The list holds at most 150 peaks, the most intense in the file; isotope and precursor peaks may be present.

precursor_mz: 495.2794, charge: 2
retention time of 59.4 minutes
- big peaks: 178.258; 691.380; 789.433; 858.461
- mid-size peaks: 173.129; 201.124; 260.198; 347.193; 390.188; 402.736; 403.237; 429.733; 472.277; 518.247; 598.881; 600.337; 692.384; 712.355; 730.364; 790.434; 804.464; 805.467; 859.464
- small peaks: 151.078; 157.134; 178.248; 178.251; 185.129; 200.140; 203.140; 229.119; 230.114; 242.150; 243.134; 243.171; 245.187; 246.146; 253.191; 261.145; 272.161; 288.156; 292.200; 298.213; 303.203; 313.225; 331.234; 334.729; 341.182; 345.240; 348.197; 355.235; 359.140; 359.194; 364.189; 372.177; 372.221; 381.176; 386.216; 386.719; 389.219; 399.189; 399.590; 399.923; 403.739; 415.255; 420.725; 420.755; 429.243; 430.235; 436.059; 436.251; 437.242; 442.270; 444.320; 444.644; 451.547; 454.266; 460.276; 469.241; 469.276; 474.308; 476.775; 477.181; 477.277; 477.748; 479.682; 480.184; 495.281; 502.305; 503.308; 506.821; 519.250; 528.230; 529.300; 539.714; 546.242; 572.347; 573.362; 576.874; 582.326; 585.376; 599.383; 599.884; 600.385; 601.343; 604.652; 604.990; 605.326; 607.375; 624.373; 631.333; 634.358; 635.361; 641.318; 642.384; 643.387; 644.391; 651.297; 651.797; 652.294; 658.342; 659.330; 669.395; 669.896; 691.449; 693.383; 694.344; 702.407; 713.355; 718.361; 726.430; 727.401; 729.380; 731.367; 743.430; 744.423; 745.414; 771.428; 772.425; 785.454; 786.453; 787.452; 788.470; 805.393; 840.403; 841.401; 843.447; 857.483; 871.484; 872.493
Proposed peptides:
  SLSEELAKL (confidence 99%)
Modified residues: none
Formula: C43H76N10O16
Theoretical neutral mass: 988.5441 Da
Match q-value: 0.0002
Source protein: Kinesin heavy chain isoform 5C (KIF5C, O60282)
Position in protein: 663-671
Order taken from the database: S1-L2
Labelled peaks: 173.13 is a2, 201.12 is b2, 243.17 is y2-NH3, 260.20 is y2, 288.16 is b3, 313.23 is y3-H2O, 331.23 is y3, 372.18 is internal EEL, 386.22 is y7-H2O^2, 386.72 is y7-H2O^2 iso1, 399.19 is b4-H2O, 420.73 is b8-H2O^2, 429.73 is b8^2, 430.24 is b8^2 iso1, 442.27 is internal ELAK, 444.32 is y4, 495.28 is prec^2, 528.23 is b5-H2O, 546.24 is b5, 573.36 is y5, 641.32 is b6-H2O, 659.33 is b6, 702.41 is y6, 712.36 is b7-H2O, 713.36 is b7-H2O iso1, 730.36 is b7, 731.37 is b7 iso1, 771.43 is y7-H2O, 772.43 is y7-H2O iso1, 789.43 is y7, 790.43 is y7 iso1, 858.46 is b8, 859.46 is b8 iso1
Probable co-eluting peptide: ALSSLQEEL (2+), giving 185.13 is b2, 261.15 is y2, 272.16 is b3, 359.19 is b4, 390.19 is y3, 472.28 is b5, 518.25 is y4, 600.34 is b6, 631.33 is y5, 718.36 is y6, 729.38 is b7, 805.39 is y7

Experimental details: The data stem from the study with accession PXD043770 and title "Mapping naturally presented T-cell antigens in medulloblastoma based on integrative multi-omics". Sample species: Homo sapiens. Experimental condition: material: brain tumor tissue; clinical group: medulloblastoma; extract: HLA class I immunoprecipitation (W6/32). The samples were not digested with a protease. Fragment spectra were generated by CID and measured on Orbitrap Fusion Lumos.